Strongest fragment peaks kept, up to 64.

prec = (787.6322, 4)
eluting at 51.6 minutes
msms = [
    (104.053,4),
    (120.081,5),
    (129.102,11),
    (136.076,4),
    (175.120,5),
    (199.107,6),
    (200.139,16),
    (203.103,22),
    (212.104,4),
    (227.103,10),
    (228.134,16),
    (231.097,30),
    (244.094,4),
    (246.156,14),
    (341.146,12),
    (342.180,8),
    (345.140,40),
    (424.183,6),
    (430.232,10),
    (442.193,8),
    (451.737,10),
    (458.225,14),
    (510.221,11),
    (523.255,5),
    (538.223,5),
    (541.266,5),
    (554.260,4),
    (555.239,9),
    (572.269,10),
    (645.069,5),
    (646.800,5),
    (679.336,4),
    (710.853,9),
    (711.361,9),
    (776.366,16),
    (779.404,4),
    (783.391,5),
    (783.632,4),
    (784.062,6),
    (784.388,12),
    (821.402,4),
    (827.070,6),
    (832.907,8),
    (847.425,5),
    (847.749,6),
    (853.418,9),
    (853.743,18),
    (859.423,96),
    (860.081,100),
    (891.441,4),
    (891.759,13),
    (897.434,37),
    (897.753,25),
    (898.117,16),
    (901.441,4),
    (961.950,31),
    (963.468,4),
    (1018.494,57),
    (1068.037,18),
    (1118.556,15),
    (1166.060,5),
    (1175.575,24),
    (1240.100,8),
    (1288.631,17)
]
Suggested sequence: TENLNPENTVLEEIMKCSAEIREEEAR - 0.99
Modifications: none
Chemical formula: C129H215N37O50S2
Theoretical neutral mass: 3146.4860 Da
Precursor error: +4.3 ppm
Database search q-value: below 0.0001
Source protein: ABC transporter related (Amuc_0996, B2UQT9)
Taxon: Akkermansia muciniphila
Neutral mass: 3146.500 Da
Residues whose order the peaks leave open: T1-E2, C17-E20, I21-E25
Peaks accounted for: 104.053 M immonium, 175.120 y1, 199.107 internal-PE-CO, 200.139 internal-NL-CO, 203.103 a2, 212.104 internal-NP, 227.103 internal-PE, 228.134 internal-NL, 231.097 b2, 244.094 internal-EN, 246.156 y2, 341.146 internal-NPE, 342.180 internal-NLN, 345.140 b3, 430.232 a4, 442.193 internal-PENT, 451.737 y7^2, 458.225 b4, 541.266 internal-PENTV, 554.260 b5-H2O, 555.239 b5-NH3, 572.269 b5, 646.800 y11^2, 679.336 y17^3, 710.853 y12^2, 711.361 y12^2 M+1, 776.366 y13^2, 784.062 y20^3, 827.070 y21^3, 832.907 y14^2, 859.423 y22^3, 897.434 y15^2, 961.950 y16^2, 1018.494 y17^2, 1068.037 y18^2, 1118.556 y19^2, 1175.575 y20^2, 1240.100 y21^2, 1288.631 y22^2

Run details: Taxonomy: Akkermansia muciniphila ATCC BAA-835. The sample: strain: MucT (ATCC BAA-835); material: cells; medium: basal medium; treatment: vehicle control; time: 21 h. The sample was digested using trypsin. These are HCD spectra acquired on Orbitrap Exploris 480.